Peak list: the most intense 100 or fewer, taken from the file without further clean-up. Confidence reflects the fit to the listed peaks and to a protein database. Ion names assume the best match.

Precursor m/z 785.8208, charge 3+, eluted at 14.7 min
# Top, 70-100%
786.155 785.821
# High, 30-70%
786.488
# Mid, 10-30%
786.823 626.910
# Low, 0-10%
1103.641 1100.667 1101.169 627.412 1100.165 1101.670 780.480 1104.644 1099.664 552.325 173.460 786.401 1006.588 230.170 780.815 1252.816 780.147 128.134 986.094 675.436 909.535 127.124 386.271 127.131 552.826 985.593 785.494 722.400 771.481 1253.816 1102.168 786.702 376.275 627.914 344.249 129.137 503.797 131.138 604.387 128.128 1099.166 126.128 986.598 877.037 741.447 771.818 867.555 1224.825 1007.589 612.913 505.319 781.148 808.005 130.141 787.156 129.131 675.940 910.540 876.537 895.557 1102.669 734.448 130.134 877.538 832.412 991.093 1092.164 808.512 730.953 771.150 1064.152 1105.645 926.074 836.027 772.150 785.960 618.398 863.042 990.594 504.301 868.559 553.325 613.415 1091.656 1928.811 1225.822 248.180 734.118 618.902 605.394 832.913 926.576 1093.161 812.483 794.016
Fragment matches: 376.275 is y(1) +K[+229.1629]; 505.319 is y(2) +E; 604.387 is y(3) +V; 741.447 is y(4) +H; 812.483 is y(5) +A; 909.535 is y(6) +P; 1006.588 is y(7) +P; 503.797 is y(7)^2; 1103.641 is y(8) +P; 552.325 is y(8)^2; 730.953 is y(9)^2 +K[+229.1629]; 836.027 is y(11)^2 +PI; 985.593 is y(14)^2 +PTT; 386.271 is b(1) +[+229.1629]-R; 895.557 is b(6); 1252.816 is b(7) +K[+229.1629]; 626.910 is b(7)^2; 675.436 is b(8)^2 +P; 808.005 is b(11)^2 +PPA; 876.537 is b(12)^2 +H; 926.074 is b(13)^2 +V; 990.594 is b(14)^2 +E; 618.398 is b(7)-NH3^2; 1224.825 is a(7); 780.147 is parent-NH3^3; 785.821 is parent^3; 867.555 is internal PTTPIK[+229.1629]; 230.170 is cleaved tag; 126.128 is reporter ion; 127.124 is reporter ion; 127.131 is reporter ion; 128.128 is reporter ion; 128.134 is reporter ion; 129.131 is reporter ion; 129.137 is reporter ion; 130.134 is reporter ion; 130.141 is reporter ion; 131.138 is reporter ion; 504.301 is y(7)^2 13C; 552.826 is y(8)^2 13C; 553.325 is y(8)^2 13C2; 605.394 is y(3) 13C; 618.902 is b(7)-NH3^2 13C; 627.412 is b(7)^2 13C; 627.914 is b(7)^2 13C2; 675.940 is b(8)^2 13C; 780.480 is parent-NH3^3 13C; 780.815 is parent-NH3^3 13C2; 781.148 is parent-NH3^3 13C3; 786.155 is parent^3 13C; 786.488 is parent^3 13C2; 786.823 is parent^3 13C3; 808.512 is b(11)^2 13C; 868.559 is internal PTTPIK[+229.1629] 13C; 877.037 is b(12)^2 13C; 877.538 is b(12)^2 13C2; 910.540 is y(6) 13C; 926.576 is b(13)^2 13C; 986.094 is y(14)^2 13C; 986.598 is y(14)^2 13C2; 991.093 is b(14)^2 13C; 1007.589 is y(7) 13C; 1104.644 is y(8) 13C; 1105.645 is y(8) 13C2; 1225.822 is a(7) 13C; 1253.816 is b(7) 13C
Assignment: [+229.1629]-RPTTPIK[+229.1629]PPPAHVEK[+229.1629]
Certainty: 99%
Formula: C100[13C]12H186N25[15N]3O26
Monoisotopic mass: 2354.4407 Da
Mass error: -0.0 ppm
Cleavages seen: 11 of 14
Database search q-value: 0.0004
Source protein: Fibrous sheath-interacting protein 2 (FSIP2, Q5CZC0)

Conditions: Biological source: Homo sapiens. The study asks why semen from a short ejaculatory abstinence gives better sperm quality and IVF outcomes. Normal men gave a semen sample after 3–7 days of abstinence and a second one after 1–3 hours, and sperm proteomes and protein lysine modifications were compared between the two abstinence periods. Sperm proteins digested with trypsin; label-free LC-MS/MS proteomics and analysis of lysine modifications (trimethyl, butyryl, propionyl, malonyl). Sample details: material: sperm from semen; clinical group: normal. Protein digestion was performed with trypsin. Which instrument and fragmentation? Orbitrap Fusion and HCD.